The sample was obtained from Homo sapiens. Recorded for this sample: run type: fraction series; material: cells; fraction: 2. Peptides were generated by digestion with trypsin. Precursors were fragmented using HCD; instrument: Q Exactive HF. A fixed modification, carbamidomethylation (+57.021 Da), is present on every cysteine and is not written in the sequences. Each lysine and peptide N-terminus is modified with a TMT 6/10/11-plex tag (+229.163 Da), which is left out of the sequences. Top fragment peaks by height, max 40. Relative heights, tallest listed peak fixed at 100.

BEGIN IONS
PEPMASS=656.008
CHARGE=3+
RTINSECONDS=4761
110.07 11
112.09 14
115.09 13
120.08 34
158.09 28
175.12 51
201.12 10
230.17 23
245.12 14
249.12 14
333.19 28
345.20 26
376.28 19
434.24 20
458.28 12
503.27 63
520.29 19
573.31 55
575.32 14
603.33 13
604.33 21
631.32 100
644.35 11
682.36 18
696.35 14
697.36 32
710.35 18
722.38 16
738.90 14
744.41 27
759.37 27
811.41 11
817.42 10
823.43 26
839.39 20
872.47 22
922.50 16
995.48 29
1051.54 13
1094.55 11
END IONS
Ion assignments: R-17 immonium (112.09); F immonium (120.08); y1-17 (158.09); y1 (175.12); internal VT (201.12); tag ion (230.17); y2-17 (245.12); internal TF (249.12); y3 (333.19); b1 (345.20); b2 (458.28); b3 (573.31); y5 (575.32); y10^2+ (604.33); b4 (644.35); b10^2+ (696.35); y12^2+ (697.36); y6 (722.38); b5 (759.37); y14^2+ (811.41); b12^2+ (817.42); y7 (823.43); y8 (922.50); y9 (1051.54)
Sequences that fit:
1. DLDADREVTFLEASR | 0.99
PTMs: only the fixed ones | Formula: C81[13C]4H137N22[15N]O30 | Calculated monoisotopic mass: 1965.0006 Da | Protein match: Ras-related protein Rab-4A (RAB4A, P20338) | Residues: 129-143 | Organism: Homo sapiens | Order taken from the database: L11-E12, A13-S14